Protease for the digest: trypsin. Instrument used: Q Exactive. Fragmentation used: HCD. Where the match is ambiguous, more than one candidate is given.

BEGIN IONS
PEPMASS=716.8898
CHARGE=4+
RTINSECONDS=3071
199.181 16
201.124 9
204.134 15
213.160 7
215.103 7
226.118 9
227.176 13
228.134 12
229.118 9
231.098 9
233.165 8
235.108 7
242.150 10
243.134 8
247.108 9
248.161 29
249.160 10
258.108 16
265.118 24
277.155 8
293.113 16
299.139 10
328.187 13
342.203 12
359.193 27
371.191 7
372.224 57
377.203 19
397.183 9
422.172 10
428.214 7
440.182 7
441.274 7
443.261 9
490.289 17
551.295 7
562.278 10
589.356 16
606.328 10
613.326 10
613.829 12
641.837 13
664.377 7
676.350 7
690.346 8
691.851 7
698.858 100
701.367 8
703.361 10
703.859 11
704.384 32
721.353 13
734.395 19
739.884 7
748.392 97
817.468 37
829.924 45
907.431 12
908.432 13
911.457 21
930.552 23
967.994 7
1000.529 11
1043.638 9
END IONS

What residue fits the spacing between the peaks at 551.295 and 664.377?
gap=113.082; residue=leucine or isoleucine (L/I); residue mass=113.084

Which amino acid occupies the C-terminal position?
Residue: lysine (K).

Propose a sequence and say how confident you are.
ISNVHLHAQGPAGNVYYLLLDVLETK [confident]

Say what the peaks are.
int. LL-CO (199.18), b2 (201.12), int. VL (213.16), int. DV (215.10), int. GPA (226.12), int. LL (227.18), int. LD (229.12), int. ET (231.10), int. LE (243.13), y2 (248.16), int. YL-CO (249.16), int. YL (277.16), int. LDV (328.19), int. LLD (342.20), y3-H2O (359.19), y3 (377.20), int. LLDV (441.27), y4 (490.29), b5 (551.30), y5 (589.36), b12(2+) (613.33), b12(2+)+i (613.83), b13(2+) (641.84), b6 (664.38), b14-NH3(2+) (690.35), b14(2+) (698.86), y6 (704.38), y20(3+) (734.40), b15-NH3(2+) (739.88), b15(2+) (748.39), y7 (817.47), b16(2+) (829.92), b17(2+) (911.46), y8 (930.55), b18(2+) (967.99), b9 (1000.53), y9 (1043.64)

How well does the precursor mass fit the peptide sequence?
Computed m/z 716.8881, giving +2.4 ppm error.

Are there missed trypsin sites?
No site was missed.

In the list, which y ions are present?
y2, y3, y4, y5, y6, y7, y8, y9 and y20.

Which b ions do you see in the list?
b2, b5, b6, b9, b12, b13, b14, b15, b16, b17 and b18.